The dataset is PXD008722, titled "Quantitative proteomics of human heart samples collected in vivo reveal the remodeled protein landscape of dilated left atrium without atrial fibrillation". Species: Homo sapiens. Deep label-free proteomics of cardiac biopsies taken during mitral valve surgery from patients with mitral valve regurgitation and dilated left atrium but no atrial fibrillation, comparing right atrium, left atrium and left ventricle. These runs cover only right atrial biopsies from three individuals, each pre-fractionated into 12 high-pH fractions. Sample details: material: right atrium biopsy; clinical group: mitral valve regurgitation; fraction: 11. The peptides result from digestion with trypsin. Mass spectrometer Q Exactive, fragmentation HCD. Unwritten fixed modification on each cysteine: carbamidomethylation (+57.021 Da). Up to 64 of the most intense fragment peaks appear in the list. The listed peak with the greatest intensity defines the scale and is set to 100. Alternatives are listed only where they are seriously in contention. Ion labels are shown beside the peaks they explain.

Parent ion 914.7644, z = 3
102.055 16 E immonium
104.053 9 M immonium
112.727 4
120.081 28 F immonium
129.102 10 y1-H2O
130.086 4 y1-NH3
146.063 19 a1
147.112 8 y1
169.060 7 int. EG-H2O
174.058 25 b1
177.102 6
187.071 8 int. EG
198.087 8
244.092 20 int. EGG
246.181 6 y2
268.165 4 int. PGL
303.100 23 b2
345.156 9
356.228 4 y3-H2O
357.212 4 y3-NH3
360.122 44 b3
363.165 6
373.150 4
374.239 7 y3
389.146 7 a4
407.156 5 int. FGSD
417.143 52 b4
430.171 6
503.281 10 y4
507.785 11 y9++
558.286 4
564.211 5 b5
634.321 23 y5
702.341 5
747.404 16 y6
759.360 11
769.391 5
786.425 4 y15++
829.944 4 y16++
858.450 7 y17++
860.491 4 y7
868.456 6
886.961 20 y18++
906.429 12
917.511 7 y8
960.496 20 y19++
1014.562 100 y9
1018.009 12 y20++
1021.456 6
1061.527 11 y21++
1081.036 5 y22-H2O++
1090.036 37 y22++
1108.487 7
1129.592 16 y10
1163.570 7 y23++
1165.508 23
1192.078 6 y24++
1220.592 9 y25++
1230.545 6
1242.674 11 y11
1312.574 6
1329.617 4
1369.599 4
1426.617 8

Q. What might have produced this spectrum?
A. [Acetyl]-MEGGFGSDFGGSGSGKLDPGLIMEQVK
Reliability: 0.99